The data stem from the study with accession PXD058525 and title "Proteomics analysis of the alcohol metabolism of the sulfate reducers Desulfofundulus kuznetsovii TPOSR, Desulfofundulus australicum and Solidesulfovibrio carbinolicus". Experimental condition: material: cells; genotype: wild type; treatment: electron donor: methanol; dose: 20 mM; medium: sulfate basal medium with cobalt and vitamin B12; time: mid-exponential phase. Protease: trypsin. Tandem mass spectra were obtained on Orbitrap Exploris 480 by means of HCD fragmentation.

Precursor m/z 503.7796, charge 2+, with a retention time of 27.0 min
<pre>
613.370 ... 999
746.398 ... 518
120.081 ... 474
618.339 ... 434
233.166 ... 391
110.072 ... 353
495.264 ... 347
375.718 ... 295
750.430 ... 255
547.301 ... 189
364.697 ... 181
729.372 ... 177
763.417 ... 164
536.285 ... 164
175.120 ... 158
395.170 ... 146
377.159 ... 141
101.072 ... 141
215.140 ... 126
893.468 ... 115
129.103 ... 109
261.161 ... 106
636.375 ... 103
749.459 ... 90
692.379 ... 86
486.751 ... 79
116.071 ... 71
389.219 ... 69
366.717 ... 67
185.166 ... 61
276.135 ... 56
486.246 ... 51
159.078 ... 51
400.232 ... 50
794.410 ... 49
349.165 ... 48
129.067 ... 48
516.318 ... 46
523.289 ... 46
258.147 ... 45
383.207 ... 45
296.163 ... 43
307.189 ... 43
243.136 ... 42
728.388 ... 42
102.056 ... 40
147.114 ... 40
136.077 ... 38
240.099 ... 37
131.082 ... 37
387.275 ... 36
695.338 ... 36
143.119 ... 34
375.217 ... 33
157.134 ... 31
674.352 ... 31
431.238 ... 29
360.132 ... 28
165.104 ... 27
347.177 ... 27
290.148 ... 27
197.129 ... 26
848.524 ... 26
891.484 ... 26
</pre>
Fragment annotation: 101.072 (imm. Q), 116.071 (y1), 120.081 (imm. F), 233.166 (a2), 261.161 (b2), 276.135 (internal FQ), 375.217 (internal AFR), 383.207 (y3-NH3), 389.219 (b3), 400.232 (y3), 495.264 (precursor-NH3++), 547.301 (y4), 618.339 (y5), 729.372 (y6-NH3), 746.398 (y6), 891.484 (b7), 893.468 (y7)
Best match: LFQAFRQP
Reliability: 99%
Modified residues: none; Elemental formula: C48H71N13O11; Monoisotopic mass: 1005.5396 Da; Backbone bonds with an ion: 6 of 7; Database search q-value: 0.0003; Source protein: Pseudaminic acid cytidylyltransferase (pseF, A0A4P6HSD6); Measured neutral mass: 1005.545 Da
Another precursor seems to contribute: SAVIITAGFK (2+), giving 147.114 (y1), 159.078 (b2), 258.147 (b3), 523.289 (y5), 636.375 (y6), 749.459 (y7), 848.524 (y8)